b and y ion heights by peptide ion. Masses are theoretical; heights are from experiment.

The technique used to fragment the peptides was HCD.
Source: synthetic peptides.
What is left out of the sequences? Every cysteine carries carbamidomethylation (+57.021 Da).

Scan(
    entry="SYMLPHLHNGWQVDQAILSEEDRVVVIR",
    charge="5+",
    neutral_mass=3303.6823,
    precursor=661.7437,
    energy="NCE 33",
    data={175.119: (12, "y1"), 251.103: (18, "b2"), 371.258: (9, "y6++"), 382.143: (14, "b3"), 387.271: (3, "y3"), 428.772: (5, "y7++"), 488.900: (2, "b12+++"), 493.293: (5, "y8++"), 495.227: (3, "b4"), 557.814: (8, "y9++"), 601.330: (62, "y10++"), 657.872: (100, "y11++"), 668.816: (4, "b11++"), 714.414: (44, "y12++"), 732.846: (15, "b12++"), 749.933: (26, "y13++"), 782.380: (7, "b13++"), 813.962: (12, "y14++"), 839.893: (10, "b14++"), 842.423: (3, "b7"), 871.476: (12, "y15++"), 903.923: (11, "b15++"), 921.010: (5, "y16++"), 939.441: (11, "b16++"), 940.457: (5, "b24+++")}
)

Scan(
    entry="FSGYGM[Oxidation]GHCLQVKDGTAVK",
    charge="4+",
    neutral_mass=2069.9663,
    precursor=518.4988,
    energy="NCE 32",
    data={147.113: (40, "y1"), 159.113: (2, "y3++"), 235.108: (31, "b2"), 246.181: (9, "y2"), 292.129: (2, "b3"), 317.218: (3, "y3"), 359.708: (5, "y7++"), 409.243: (4, "y8++"), 452.575: (3, "y12+++"), 471.582: (3, "y13+++"), 475.287: (12, "y5"), 520.594: (7, "y14+++"), 529.814: (3, "y10++"), 539.601: (46, "y15+++"), 590.314: (22, "y6"), 593.955: (40, "y16+++"), 609.829: (13, "y11++"), 612.963: (92, "y17+++"), 641.973: (100, "y18+++"), 678.359: (15, "y12++"), 706.869: (27, "y13++"), 718.409: (16, "y7"), 780.387: (11, "y14++"), 808.898: (39, "y15++"), 817.478: (9, "y8"), 890.429: (4, "y16++")}
)

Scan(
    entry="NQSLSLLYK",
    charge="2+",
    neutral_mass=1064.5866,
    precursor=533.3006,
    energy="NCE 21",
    data={147.113: (5, "y1"), 243.109: (60, "b2"), 310.176: (12, "y2"), 330.141: (5, "b3"), 412.250: (1, "y7++"), 423.260: (7, "y3"), 443.225: (1, "b4"), 476.279: (8, "y8++"), 530.257: (1, "b5"), 536.344: (4, "y4"), 623.376: (17, "y5"), 643.341: (1, "b6"), 736.460: (18, "y6"), 756.425: (2, "b7"), 823.492: (100, "y7"), 919.488: (1, "b8"), 951.551: (1, "y8")}
)

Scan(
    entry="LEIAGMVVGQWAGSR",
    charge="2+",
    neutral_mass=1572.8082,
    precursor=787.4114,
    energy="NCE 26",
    data={175.119: (9, "y1"), 243.134: (55, "b2"), 262.151: (2, "y2"), 319.172: (20, "y3"), 356.218: (34, "b3"), 390.210: (15, "y4"), 427.255: (14, "b4"), 484.277: (6, "b5"), 576.289: (17, "y5"), 609.806: (2, "y12++"), 615.317: (22, "b6"), 666.348: (15, "y13++"), 704.347: (15, "y6"), 714.385: (30, "b7"), 761.369: (100, "y7"), 813.454: (17, "b8"), 860.437: (93, "y8"), 959.506: (60, "y9"), 998.534: (3, "b10"), 1090.546: (18, "y10"), 1147.568: (56, "y11"), 1184.613: (2, "b11"), 1218.605: (39, "y12"), 1255.650: (3, "b12"), 1331.689: (9, "y13")}
)

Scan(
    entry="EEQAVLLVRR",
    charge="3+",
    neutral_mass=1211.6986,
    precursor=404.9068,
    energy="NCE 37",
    data={166.114: (1, "y2++"), 175.119: (100, "y1"), 215.648: (6, "y3++"), 259.092: (4, "b2"), 272.190: (31, "y4++"), 328.732: (94, "y5++"), 331.220: (7, "y2"), 378.266: (67, "y6++"), 413.785: (90, "y7++"), 430.288: (19, "y3"), 477.814: (33, "y8++"), 542.335: (6, "y9++"), 543.373: (25, "y4"), 656.457: (22, "y5"), 755.525: (6, "y6"), 826.562: (3, "y7")}
)

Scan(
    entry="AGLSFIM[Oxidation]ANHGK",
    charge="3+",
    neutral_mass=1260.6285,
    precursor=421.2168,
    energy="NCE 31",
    data={129.066: (27, "b2"), 147.113: (44, "y1"), 204.134: (15, "y2"), 242.150: (12, "b3"), 329.182: (8, "b4"), 337.158: (12, "y6++"), 341.193: (24, "y3"), 393.700: (56, "y7++"), 455.236: (19, "y4"), 467.234: (38, "y8++"), 510.750: (64, "y9++"), 526.273: (60, "y5"), 595.803: (26, "y11++"), 673.309: (100, "y6"), 786.393: (50, "y7"), 933.461: (16, "y8"), 1020.493: (15, "y9")}
)

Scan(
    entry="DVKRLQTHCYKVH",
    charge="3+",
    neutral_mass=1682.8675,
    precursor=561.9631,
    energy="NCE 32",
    data={156.077: (100, "y1"), 215.103: (3, "b2"), 255.145: (13, "y2"), 353.671: (4, "y5++"), 383.240: (3, "y3"), 422.200: (9, "y6++"), 472.724: (3, "y7++"), 489.778: (24, "b8++"), 499.299: (2, "b4"), 546.303: (9, "y4"), 569.793: (15, "b9++"), 593.295: (2, "y9++"), 651.325: (15, "b10++"), 671.346: (4, "y10++"), 706.334: (19, "y5"), 715.372: (34, "b11++"), 735.393: (18, "y11++"), 740.441: (5, "b6"), 764.906: (29, "b12++"), 841.489: (4, "b7"), 843.393: (5, "y6"), 944.441: (1, "y7"), 978.548: (4, "b8")}
)

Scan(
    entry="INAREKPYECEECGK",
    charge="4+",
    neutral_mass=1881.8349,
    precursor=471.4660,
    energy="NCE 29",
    data={147.113: (7, "y1"), 182.586: (1, "y3++"), 204.134: (14, "y2"), 228.134: (4, "b2"), 299.171: (1, "b3"), 364.165: (25, "y3"), 367.861: (1, "b9+++"), 391.644: (3, "y6++"), 421.205: (1, "b10+++"), 464.219: (1, "b11+++"), 486.767: (2, "b8++"), 493.208: (20, "y4"), 551.288: (9, "b9++"), 552.577: (13, "y13+++"), 579.584: (6, "b14+++"), 584.315: (2, "b5"), 586.223: (7, "y9++"), 590.591: (100, "y14+++"), 622.250: (12, "y5"), 631.303: (11, "b10++"), 650.271: (16, "y10++"), 695.825: (5, "b11++"), 712.410: (2, "b6"), 760.346: (1, "b12++"), 782.281: (9, "y6"), 911.323: (4, "y7"), 1074.387: (1, "y8"), 1101.569: (1, "b9"), 1171.439: (1, "y9")}
)

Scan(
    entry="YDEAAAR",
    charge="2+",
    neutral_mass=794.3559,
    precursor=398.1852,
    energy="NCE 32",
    data={175.119: (40, "y1"), 246.156: (12, "y2"), 279.098: (22, "b2"), 317.193: (28, "y3"), 388.230: (57, "y4"), 408.140: (2, "b3"), 517.273: (98, "y5"), 632.300: (100, "y6")}
)

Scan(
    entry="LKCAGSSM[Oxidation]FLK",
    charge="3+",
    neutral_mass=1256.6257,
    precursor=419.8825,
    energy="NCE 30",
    data={147.113: (100, "y1"), 204.136: (2, "y3++"), 242.186: (18, "b2"), 260.197: (40, "y2"), 321.170: (11, "y5++"), 402.217: (17, "b3"), 407.265: (67, "y3"), 499.725: (3, "b9++"), 530.276: (17, "b5"), 554.301: (36, "y4"), 572.778: (34, "y10++"), 641.333: (56, "y5"), 704.340: (3, "b7"), 728.365: (24, "y6"), 785.386: (23, "y7"), 851.375: (3, "b8"), 856.423: (13, "y8"), 998.443: (3, "b9"), 1016.454: (10, "y9")}
)

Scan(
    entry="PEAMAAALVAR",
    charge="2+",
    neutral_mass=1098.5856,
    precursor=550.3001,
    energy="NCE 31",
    data={175.119: (8, "y1"), 227.103: (79, "b2"), 246.156: (5, "y2"), 298.140: (68, "b3"), 345.224: (6, "y3"), 429.180: (13, "b4"), 458.309: (10, "y4"), 500.217: (9, "b5"), 529.346: (24, "y5"), 571.254: (4, "b6"), 600.383: (43, "y6"), 642.292: (3, "b7"), 671.420: (62, "y7"), 755.376: (2, "b8"), 802.460: (41, "y8"), 873.497: (100, "y9"), 1002.540: (35, "y10")}
)

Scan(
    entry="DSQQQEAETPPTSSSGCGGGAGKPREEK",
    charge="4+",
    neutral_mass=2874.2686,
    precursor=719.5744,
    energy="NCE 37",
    data={147.113: (4, "y1"), 203.066: (11, "b2"), 203.103: (1, "y3++"), 276.155: (4, "y2"), 329.680: (1, "y5++"), 331.125: (8, "b3"), 393.727: (2, "y6++"), 405.198: (2, "y3"), 422.238: (3, "y7++"), 457.756: (3, "y8++"), 459.183: (15, "b4"), 486.267: (5, "y9++"), 514.778: (4, "y10++"), 543.289: (8, "y11++"), 561.299: (1, "y4"), 587.242: (14, "b5"), 587.944: (18, "y18+++"), 620.295: (100, "y19+++"), 623.304: (7, "y12++"), 651.815: (15, "y13++"), 658.352: (65, "y5"), 695.331: (17, "y14++"), 716.285: (17, "b6"), 738.847: (23, "y15++"), 782.363: (41, "y16++"), 787.322: (12, "b7"), 806.371: (2, "y24+++"), 824.367: (9, "b25+++"), 832.886: (41, "y17++"), 843.468: (26, "y7"), 867.381: (2, "b26+++"), 881.413: (91, "y18++"), 914.505: (7, "y8"), 916.364: (6, "b8"), 929.939: (74, "y19++"), 971.527: (10, "y9"), 980.463: (4, "y20++"), 1017.412: (5, "b9"), 1028.548: (9, "y10"), 1044.984: (1, "y21++"), 1085.570: (16, "y11"), 1245.600: (5, "y12"), 1302.622: (8, "y13"), 1389.654: (6, "y14"), 1476.686: (3, "y15"), 1563.718: (3, "y16"), 1664.766: (1, "y17"), 1761.818: (2, "y18")}
)

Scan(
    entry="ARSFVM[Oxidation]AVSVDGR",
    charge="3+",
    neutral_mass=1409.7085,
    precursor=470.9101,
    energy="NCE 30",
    data={158.092: (2, "b3++"), 175.119: (3, "y1"), 232.140: (38, "y2"), 281.161: (3, "b5++"), 347.167: (14, "y3"), 354.679: (21, "b6++"), 390.197: (7, "b7++"), 446.236: (12, "y4"), 462.246: (12, "b4"), 533.268: (100, "y5"), 561.314: (36, "b5"), 632.336: (21, "y6"), 703.373: (18, "y7"), 708.350: (20, "b6"), 779.387: (36, "b7")}
)